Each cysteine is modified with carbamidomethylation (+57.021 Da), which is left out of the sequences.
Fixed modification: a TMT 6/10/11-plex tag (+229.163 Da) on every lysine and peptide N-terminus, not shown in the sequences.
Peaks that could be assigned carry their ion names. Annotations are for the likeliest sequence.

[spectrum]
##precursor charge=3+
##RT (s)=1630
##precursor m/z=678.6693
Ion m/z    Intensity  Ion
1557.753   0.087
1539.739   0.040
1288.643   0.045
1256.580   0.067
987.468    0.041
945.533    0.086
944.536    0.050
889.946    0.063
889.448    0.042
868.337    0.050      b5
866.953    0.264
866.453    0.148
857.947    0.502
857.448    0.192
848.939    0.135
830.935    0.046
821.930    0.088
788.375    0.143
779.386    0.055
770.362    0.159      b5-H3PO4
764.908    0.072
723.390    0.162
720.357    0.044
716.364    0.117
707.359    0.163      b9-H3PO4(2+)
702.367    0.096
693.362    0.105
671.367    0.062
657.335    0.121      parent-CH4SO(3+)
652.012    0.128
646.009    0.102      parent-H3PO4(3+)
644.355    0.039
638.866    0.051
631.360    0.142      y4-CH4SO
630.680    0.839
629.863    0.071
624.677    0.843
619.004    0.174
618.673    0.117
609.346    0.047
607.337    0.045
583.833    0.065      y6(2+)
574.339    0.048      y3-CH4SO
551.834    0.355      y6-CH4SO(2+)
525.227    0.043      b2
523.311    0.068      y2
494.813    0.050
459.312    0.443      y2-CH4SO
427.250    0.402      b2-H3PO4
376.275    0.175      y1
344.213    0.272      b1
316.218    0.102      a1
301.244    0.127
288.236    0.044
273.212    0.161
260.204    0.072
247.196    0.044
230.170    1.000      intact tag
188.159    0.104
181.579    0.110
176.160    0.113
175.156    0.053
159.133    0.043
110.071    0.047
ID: NT[+79.9663]NNDNKGDM[+15.9949]K (99%)
Theoretical neutral mass: 2032.9858 Da
Precursor error: +0.2 ppm
Backbone bonds with an ion: 5 of 10
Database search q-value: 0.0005
From protein: H(+)-exporting diphosphatase (PF3D7_1235200, Q8I570)
Taxon: Plasmodium falciparum
Observed mass: 2032.986 Da
Residues the ladder does not order: N3-D5, N6-D9

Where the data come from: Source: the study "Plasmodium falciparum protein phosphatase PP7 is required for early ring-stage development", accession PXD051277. Species sampled: Plasmodium falciparum 3D7. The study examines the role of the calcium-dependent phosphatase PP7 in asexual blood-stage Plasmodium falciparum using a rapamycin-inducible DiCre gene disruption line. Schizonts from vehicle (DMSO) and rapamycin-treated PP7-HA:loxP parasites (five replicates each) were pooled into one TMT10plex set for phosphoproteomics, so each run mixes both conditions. The sample: strain: 3D7 DiCre PP7-HA:loxP; material: schizonts (saponin-lysed parasite pellet); medium: RPMI 1640 with Albumax II in human erythrocytes; extract: SMOAC phosphopeptide enrichment, basic reversed-phase fractionation; tmt channels: vehicle (DMSO) vs rapamycin-induced PP7 disruption, 5 each; fraction: fraction 4. Proteins were cut into peptides with trypsin. Acquisition details: instrument Orbitrap Eclipse, fragmentation HCD.